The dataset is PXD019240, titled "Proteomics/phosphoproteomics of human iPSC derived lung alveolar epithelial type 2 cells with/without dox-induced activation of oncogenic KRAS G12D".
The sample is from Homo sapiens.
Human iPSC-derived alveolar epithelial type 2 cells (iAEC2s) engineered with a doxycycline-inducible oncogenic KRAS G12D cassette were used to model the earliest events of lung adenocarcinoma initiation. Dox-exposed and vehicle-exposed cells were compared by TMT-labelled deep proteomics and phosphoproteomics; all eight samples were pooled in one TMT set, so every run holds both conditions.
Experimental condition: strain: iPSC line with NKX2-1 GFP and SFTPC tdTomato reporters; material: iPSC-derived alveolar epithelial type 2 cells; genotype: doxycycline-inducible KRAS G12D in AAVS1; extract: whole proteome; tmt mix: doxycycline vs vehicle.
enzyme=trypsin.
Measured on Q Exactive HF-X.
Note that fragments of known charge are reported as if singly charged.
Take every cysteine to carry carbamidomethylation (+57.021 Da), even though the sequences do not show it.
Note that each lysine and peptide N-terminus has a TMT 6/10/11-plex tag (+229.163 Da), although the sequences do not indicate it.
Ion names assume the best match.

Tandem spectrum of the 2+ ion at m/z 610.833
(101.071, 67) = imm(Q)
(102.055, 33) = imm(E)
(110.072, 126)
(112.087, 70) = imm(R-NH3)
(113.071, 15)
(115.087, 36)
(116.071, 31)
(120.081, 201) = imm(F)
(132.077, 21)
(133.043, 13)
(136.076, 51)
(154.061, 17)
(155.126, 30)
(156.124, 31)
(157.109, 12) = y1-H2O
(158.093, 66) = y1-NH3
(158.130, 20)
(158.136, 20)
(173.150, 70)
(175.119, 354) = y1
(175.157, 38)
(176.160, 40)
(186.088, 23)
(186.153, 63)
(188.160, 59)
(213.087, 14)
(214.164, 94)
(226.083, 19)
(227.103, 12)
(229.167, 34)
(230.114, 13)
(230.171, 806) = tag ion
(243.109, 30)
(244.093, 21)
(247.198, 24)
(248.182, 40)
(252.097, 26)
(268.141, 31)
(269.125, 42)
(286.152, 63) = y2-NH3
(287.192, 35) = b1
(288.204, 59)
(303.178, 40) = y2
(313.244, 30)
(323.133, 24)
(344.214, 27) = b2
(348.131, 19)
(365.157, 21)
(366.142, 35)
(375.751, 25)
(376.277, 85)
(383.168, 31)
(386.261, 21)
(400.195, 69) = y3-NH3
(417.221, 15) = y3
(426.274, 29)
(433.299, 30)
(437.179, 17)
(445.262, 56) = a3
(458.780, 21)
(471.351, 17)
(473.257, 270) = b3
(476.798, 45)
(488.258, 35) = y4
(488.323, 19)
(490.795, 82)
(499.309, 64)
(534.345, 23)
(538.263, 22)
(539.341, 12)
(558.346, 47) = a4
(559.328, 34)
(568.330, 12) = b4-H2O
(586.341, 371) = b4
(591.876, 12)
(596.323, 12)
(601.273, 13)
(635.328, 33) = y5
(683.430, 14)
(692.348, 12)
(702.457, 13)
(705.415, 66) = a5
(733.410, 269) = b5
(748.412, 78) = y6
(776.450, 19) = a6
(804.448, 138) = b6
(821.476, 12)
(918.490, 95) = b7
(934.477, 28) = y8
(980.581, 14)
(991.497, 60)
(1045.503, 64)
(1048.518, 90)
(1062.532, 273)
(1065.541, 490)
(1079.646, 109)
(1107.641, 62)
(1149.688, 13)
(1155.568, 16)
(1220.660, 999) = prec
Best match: GGELFANQR
Assignment confidence: high
Next best: none
Elemental formula: C50[13C]4H86N15[15N]O16
Calculated monoisotopic mass: 1219.6512 Da
Share of listed intensity explained: 58%
Bond coverage: 8 of 8
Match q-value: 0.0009